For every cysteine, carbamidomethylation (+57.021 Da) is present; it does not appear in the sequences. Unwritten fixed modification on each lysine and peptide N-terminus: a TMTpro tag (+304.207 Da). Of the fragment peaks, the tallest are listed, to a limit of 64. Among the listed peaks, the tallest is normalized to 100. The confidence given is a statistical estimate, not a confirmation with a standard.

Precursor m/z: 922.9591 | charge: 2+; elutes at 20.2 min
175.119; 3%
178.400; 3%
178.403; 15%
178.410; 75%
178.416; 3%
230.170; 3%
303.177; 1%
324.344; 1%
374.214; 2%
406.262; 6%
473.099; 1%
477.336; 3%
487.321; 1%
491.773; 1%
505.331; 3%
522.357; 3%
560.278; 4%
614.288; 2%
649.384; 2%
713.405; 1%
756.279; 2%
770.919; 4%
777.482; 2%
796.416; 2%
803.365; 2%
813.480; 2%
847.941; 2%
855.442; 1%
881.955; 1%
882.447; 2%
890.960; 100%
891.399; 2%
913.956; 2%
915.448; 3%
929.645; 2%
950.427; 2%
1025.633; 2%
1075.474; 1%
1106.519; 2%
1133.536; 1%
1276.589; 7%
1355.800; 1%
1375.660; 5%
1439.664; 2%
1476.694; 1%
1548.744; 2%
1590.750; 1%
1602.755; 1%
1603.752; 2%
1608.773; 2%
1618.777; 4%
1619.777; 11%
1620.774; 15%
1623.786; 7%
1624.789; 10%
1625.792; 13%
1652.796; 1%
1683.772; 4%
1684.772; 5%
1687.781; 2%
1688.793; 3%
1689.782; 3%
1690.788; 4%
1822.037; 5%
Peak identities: [(175.119, "y_1 +R"), (303.177, "y_2 +Q"), (374.214, "y_3 +A"), (560.278, "y_5 +GE"), (803.365, "y_7 +NE"), (950.427, "y_8 +F"), (1439.664, "y_13"), (406.262, "b_1 +T"), (505.331, "b_2 +V"), (649.384, "b_4 +GS"), (796.416, "b_5 +M(ox)"), (1276.589, "y_12-CH4SO"), (1375.660, "y_13-CH4SO"), (487.321, "b_2-H2O"), (1652.796, "b_13-H2O"), (477.336, "a_2"), (890.960, "precursor-CH4SO²⁺"), (913.956, "precursor-H2O²⁺")]
Peptide call: TVGSM(ox)VFNEGEAQR
Assignment confidence: 0.90
Share of listed intensity explained: 39%
Bonds covered: 10 of 13
Organism: Homo sapiens
Neutral mass: 1843.904 Da
Residues the ladder does not order: G3-S4, N8-E9, G10-E11

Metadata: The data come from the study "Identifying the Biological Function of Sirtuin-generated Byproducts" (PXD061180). The sample originates from Homo sapiens. The sample: strain: HCT116; material: cell lysate; extract: soluble fraction after 48-58 °C heat gradient; multiplexed treatments: water control, O-acetyl-ADP-ribose, ADP-ribose, nicotinamide, NAD, AMP (1 mM each). The proteins were cleaved with trypsin. Note that the data were acquired on Orbitrap Fusion Lumos with HCD fragmentation.